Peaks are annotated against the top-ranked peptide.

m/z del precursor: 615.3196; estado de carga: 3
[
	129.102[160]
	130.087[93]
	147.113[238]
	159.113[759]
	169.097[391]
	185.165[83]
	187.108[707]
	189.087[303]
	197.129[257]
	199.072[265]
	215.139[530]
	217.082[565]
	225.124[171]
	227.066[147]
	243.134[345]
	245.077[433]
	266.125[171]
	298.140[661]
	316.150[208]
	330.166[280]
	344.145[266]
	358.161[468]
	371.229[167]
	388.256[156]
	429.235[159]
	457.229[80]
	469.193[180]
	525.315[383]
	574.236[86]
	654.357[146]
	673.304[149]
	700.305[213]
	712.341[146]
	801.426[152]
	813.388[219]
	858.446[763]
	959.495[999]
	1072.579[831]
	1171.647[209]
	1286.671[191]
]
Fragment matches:
y1 +K 147.113
y3 +QL 388.256
y4 +H 525.315
y5 +E 654.357
y6 +F 801.426
y7 +G 858.446
y8 +T 959.495
y9 +L 1072.579
y10 +V 1171.647
y11 +D 1286.671
b2 +VS 187.108
b3 +E 316.150
b4 +L 429.235
b6 +ED 673.304
y1-H2O 129.102
y1-NH3 130.087
y3-NH3 371.229
b2-H2O 169.097
b3-H2O 298.140
a2 159.113
internal SE-CO 189.087
internal LT-H2O 197.129
internal SE-H2O 199.072
internal LT 215.139
internal SE 217.082
internal EL-H2O 225.124
internal ED-H2O 227.066
internal EL 243.134
internal ED 245.077
internal HQ 266.125
internal SEL 330.166
internal EDV 344.145
internal LED 358.161
internal LEDV 457.229
Hits:
- VSELEDVLTGFEHQLK (prob. 99%)
Calculated mass: 1842.9363 Da
Share of listed intensity explained: 93%
Bonds covered: 13 of 15
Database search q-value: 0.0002
Neutral mass: 1842.937 Da

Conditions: The proteins had been digested by trypsin. Analysis was carried out on Q Exactive.